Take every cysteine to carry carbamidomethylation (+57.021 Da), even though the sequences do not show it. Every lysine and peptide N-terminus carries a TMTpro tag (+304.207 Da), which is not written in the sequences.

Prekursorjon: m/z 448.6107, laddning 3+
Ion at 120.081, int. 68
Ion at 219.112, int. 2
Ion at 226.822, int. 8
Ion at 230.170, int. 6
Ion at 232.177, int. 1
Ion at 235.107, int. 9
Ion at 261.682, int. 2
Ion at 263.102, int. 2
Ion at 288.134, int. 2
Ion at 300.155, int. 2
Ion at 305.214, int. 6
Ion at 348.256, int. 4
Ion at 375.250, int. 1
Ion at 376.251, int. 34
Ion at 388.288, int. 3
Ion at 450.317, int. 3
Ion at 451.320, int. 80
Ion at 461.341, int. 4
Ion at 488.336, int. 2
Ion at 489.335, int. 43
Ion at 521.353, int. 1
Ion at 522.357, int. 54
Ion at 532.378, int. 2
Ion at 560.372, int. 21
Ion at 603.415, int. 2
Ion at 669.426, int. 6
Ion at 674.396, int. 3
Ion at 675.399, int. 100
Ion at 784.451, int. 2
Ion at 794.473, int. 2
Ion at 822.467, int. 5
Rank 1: ALADFAK (confidence 98%)
Modified residues: only the fixed ones | Chemical formula: C50[13C]14H104N10[15N]4O16 | Share of listed intensity explained: 93% | Backbone bonds with an ion: 6 of 6 | Protein: Large ribosomal subunit protein uL10 (rplJ, Q6MJ05) | Location: 102-108 | Protein's organism: Bdellovibrio bacteriovorus | Measured neutral mass: 1342.810 Da | Order not shown by the fragments: none
Fragment assignments:
  120.081 Imm-F
  219.112 int FA
  235.107 int DF-CO
  261.682 y2++
  263.102 int DF
  300.155 int LAD
  305.214 tag ion
  348.256 a1
  376.251 b1
  451.320 y1
  461.341 a2
  489.335 b2
  522.357 y2
  532.378 a3
  560.372 b3
  669.426 y3
  675.399 b4
  784.451 y4
  794.473 a5
  822.467 b5

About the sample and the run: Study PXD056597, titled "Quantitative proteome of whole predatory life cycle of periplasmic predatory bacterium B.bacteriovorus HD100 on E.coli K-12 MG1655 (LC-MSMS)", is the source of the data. The sample originates from Bdellovibrio bacteriovorus HD100. Experimental condition: strain: HD100 and K-12 MG1655; material: cell pellet; genotype: wild type; medium: Ca/HEPES buffer. Proteins were cut into peptides with trypsin. Measurements were performed with Orbitrap Fusion Lumos as the instrument.